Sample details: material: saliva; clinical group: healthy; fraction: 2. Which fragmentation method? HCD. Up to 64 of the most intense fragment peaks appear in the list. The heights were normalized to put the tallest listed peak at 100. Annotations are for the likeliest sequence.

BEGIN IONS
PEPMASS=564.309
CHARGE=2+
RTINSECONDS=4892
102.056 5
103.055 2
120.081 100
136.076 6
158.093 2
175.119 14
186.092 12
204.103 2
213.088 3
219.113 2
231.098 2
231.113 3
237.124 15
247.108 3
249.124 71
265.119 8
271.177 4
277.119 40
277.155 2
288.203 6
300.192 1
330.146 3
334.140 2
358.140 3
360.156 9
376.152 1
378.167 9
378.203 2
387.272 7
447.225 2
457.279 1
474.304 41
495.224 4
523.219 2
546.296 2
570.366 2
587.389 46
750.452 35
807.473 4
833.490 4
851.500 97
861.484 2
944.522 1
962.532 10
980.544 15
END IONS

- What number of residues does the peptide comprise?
  Residues: 9.

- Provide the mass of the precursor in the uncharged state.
  In daltons, 1126.603, from (m/z − 1.00728) × 2.

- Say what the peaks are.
  102.06 (E immonium); 120.08 (F immonium); 136.08 (Y immonium); 158.09 (y1-NH3); 175.12 (y1); 213.09 (int(ET-H2O)); 231.10 (int(ET)); 237.12 (int(TY-CO)); 247.11 (int(TY-H2O)); 249.12 (a2); 265.12 (int(TY)); 271.18 (y2-NH3); 277.12 (b2); 277.16 (int(YL)); 288.20 (y2); 300.19 (int(LSV)); 360.16 (b3-H2O); 378.17 (b3); 378.20 (int(TYL)); 387.27 (y3); 457.28 (y4-NH3); 474.30 (y4); 523.22 (b4-H2O); 570.37 (y5-NH3); 587.39 (y5); 750.45 (y6); 833.49 (y7-H2O); 851.50 (y7); 962.53 (y8-H2O); 980.54 (y8)

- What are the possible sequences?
  FETYLSVLR (confidence 99%)

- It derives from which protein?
  Keratin, type II cytoskeletal 4 (KRT4, P19013), residues 188 to 196.